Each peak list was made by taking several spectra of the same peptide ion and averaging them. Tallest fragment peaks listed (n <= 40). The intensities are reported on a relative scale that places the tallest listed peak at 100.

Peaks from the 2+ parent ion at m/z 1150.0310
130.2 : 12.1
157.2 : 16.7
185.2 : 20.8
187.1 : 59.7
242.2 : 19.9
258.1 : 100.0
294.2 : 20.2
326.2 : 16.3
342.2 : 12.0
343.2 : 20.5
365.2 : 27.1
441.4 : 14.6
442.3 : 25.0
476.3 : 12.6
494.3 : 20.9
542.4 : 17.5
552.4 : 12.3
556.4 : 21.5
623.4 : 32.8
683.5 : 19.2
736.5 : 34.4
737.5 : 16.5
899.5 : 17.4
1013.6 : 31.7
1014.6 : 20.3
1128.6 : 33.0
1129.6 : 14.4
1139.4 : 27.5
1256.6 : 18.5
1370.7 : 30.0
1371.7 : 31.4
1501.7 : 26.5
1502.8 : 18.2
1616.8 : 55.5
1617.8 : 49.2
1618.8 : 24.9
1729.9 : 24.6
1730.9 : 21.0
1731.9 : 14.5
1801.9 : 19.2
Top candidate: GEALQAIDMNQDNYLEEAFK, 0.99
PTMs: none
Theoretical neutral mass: 2298.0474 Da
Backbone bonds with an ion: 15 of 19
Ions assigned: {"y1-NH3": 130.2, "b2": 187.1, "b3": 258.1, "y2": 294.2, "a4": 343.2, "y3": 365.2, "y4-H2O": 476.3, "y4": 494.3, "a6": 542.4, "b6-H2O": 552.4, "y5": 623.4, "b7": 683.5, "y6": 736.5, "y6 13C": 737.5, "y7": 899.5, "y8": 1013.6, "y8 13C": 1014.6, "y9": 1128.6, "y9 13C": 1129.6, "y10": 1256.6, "y11": 1370.7, "y11 13C": 1371.7, "y12": 1501.7, "y12 13C": 1502.8, "y13": 1616.8, "y13 13C": 1617.8, "y14": 1729.9, "y14 13C": 1730.9}

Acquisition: Biological source: Zea mays. Ions fragmented via HCD. MS2 resolution: low (0.5 m/z tolerance).